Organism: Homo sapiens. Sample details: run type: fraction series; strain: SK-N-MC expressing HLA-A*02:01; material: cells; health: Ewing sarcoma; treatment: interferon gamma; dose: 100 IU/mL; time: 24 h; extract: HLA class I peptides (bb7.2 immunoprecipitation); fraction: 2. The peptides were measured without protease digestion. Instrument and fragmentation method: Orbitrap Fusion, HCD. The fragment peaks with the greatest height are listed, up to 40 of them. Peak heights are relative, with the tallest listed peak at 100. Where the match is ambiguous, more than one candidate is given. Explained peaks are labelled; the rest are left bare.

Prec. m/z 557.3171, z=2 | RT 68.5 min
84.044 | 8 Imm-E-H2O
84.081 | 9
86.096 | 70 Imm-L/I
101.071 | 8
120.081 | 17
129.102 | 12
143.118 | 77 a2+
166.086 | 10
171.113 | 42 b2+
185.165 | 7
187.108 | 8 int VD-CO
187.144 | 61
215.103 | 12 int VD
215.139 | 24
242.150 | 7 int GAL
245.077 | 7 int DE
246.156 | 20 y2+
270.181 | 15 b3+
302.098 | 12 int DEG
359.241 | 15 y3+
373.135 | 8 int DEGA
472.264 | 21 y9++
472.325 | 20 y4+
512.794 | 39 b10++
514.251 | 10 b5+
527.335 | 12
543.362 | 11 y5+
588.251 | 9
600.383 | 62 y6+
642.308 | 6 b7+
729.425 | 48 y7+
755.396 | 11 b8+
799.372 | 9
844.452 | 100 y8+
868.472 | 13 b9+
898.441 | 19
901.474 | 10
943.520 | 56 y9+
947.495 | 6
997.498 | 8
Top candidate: GIVDEGALLRA, 99%
Mods: none
Formula: C48H84N14O16
Monoisotopic mass: 1112.6190 Da
Share of listed intensity explained: 76%
Backbone bonds with an ion: 9 of 10
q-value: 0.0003
From protein: D-3-phosphoglycerate dehydrogenase (PHGDH, O43175)
Protein positions: 238-248
Species: Homo sapiens
Neutral mass: 1112.620 Da
Order taken from the database: G1-I2